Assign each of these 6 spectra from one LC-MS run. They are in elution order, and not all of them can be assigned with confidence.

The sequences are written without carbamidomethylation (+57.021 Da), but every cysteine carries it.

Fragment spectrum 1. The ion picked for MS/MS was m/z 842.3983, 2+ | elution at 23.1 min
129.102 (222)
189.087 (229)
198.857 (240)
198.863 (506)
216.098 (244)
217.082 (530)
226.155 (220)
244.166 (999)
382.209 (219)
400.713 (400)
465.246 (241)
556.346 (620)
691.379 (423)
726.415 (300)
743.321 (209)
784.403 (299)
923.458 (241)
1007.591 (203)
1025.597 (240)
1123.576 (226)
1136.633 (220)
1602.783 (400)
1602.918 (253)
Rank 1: SESQESLVTS[Phospho]PSKPK (prob. 0.85)
Modified residues: phosphorylation on S10
Explained intensity: 56%
Order taken from the database: S1-E2, S3-E5, S6-L7, V8-S10, P11-K13, P14-K15
Labelled peaks:
ion	m/z
y1-H2O	129.102
a2	189.087
internal SQ	216.098
b2	217.082
y2-H2O	226.155
y2	244.166
y5	556.346
y7-H3PO4	726.415
b7-H2O	743.321
y8	923.458
y10-H3PO4	1025.597
y10	1123.576

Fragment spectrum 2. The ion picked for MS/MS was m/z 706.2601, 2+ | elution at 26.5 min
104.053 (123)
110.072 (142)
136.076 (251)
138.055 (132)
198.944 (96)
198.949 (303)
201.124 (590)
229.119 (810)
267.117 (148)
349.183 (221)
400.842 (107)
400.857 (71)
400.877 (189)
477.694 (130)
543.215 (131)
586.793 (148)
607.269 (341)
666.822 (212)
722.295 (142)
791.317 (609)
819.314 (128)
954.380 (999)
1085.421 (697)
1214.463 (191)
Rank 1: VEMYS[Phospho]DEESSR (prob. 0.99)
Modified residues: phosphorylation on S5
Explained intensity: 76%
Order taken from the database: V1-E2, M3-S5, S9-R11
Labelled peaks:
ion	m/z
immonium M	104.053
immonium Y	136.076
a2	201.124
b2	229.119
y3	349.183
y8-H3PO4^2	477.694
y9-H3PO4^2	543.215
y5	607.269
y6	722.295
y7-H3PO4	791.317
y8-H3PO4	954.380
y9-H3PO4	1085.421
y10-H3PO4	1214.463

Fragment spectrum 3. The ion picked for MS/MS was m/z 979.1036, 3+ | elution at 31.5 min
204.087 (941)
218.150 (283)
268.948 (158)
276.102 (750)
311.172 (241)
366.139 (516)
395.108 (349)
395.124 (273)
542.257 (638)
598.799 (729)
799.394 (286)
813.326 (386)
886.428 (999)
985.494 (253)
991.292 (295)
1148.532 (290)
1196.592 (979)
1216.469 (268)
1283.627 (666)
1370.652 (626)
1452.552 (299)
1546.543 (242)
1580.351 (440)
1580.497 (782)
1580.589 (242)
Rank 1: TPTGNAPS[Phospho]SESDIDISSPNVSHDESIAK (prob. 0.30) or TPTGNAPSS[Phospho]ESDIDISSPNVSHDESIAK (prob. 0.30) or TPTGNAPSSES[Phospho]DIDISSPNVSHDESIAK (prob. 0.30)
Labelled peaks for the leading candidate:
ion	m/z
y2	218.150
internal PNV	311.172
b6	542.257
y11^2	598.799
y7	799.394
y8	886.428
y9	985.494
y22-H3PO4^2	1148.532
y11	1196.592
y12	1283.627
y13	1370.652
b14	1452.552

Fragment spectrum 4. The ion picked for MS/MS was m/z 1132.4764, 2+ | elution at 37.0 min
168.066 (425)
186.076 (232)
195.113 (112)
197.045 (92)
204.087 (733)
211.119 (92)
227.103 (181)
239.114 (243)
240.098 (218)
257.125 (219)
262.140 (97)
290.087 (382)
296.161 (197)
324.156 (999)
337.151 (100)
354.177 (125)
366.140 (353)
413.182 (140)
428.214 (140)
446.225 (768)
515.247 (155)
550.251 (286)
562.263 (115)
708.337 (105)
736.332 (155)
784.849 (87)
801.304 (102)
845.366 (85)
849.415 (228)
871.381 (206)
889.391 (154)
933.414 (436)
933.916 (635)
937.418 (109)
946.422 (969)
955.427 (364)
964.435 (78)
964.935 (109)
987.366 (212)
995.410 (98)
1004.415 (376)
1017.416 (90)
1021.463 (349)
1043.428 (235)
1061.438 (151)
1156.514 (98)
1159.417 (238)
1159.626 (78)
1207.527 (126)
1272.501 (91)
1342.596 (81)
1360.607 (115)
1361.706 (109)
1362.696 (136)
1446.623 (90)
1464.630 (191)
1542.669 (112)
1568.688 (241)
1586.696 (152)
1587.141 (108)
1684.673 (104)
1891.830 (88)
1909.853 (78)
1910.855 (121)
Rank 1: QQPPEPEWIGDGESTS[Phospho]PSDK (prob. 0.95)
Modified residues: phosphorylation on S16
Explained intensity: 44%
Order taken from the database: P4-E5, P6-W8, G10-D11, G12-E13, S14-S16, P17-S18, D19-K20
Labelled peaks:
ion	m/z
b2-H2O	239.114
b2-NH3	240.098
b2	257.125
y2	262.140
internal PPE	324.156
b3-NH3	337.151
b3	354.177
internal PEW	413.182
y4-H2O	428.214
y4	446.225
y5-H3PO4	515.247
internal PPEPE	550.251
b5-H2O	562.263
internal PPEPEW	736.332
y7	801.304
y9-H3PO4	889.391
y18-H3PO4^2	955.427
y9	987.366
y18-H2O^2	995.410
y18^2	1004.415
y11-H3PO4	1061.438
y11	1159.417
y12	1272.501
y13-H3PO4	1360.607
b13-NH3	1446.623
y15-H3PO4	1586.696
y15	1684.673
y18-H3PO4	1909.853
y18-H3PO4 13C	1910.855

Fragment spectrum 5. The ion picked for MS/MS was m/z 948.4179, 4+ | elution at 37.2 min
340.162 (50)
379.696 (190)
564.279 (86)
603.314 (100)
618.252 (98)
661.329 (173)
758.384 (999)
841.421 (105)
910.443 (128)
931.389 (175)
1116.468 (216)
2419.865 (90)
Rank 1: GQPGNAYDGAGQPSAAYLSM[Oxidation]SQGAVANANST[Phospho]PPPYER (prob. 0.45) or GQPGNAYDGAGQPSAAYLSM[Oxidation]SQGAVANANS[Phospho]TPPPYER (prob. 0.05)
Labelled peaks for the leading candidate:
ion	m/z
b4	340.162
y6^2	379.696
y4	564.279
internal PSAAYL	603.314
internal PGNAYD	618.252
y5	661.329
y6	758.384
y7-H3PO4	841.421
b10	931.389
b12	1116.468

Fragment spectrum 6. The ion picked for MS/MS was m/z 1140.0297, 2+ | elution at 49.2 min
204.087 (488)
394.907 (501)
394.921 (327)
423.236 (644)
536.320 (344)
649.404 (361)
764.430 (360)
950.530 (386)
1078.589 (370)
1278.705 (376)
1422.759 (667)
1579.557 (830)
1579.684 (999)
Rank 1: DTSSS[Phospho]PTTGSTVQSVDLIFTR (prob. 0.50) or DTSS[Phospho]SPTTGSTVQSVDLIFTR (prob. 0.15) or DTS[Phospho]SSPTTGSTVQSVDLIFTR (prob. 0.10)
Labelled peaks for the leading candidate:
ion	m/z
y3	423.236
y4	536.320
y5	649.404
y6	764.430
y8	950.530
y9	1078.589
y11	1278.705
y13	1422.759

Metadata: In terms of species, the sample is from Homo sapiens. Sample details: strain: U2OS; material: cells; genotype: stable HA-RelA expression; treatment: vehicle (DMSO); dose: 0.1% DMSO; time: 120 min; medium: DMEM with 10% FBS; extract: anti-HA RelA immunoprecipitation, TiO2 phosphopeptide enrichment. The digest was prepared with trypsin. Peptides were fragmented with HCD and the spectra were recorded on Q Exactive HF.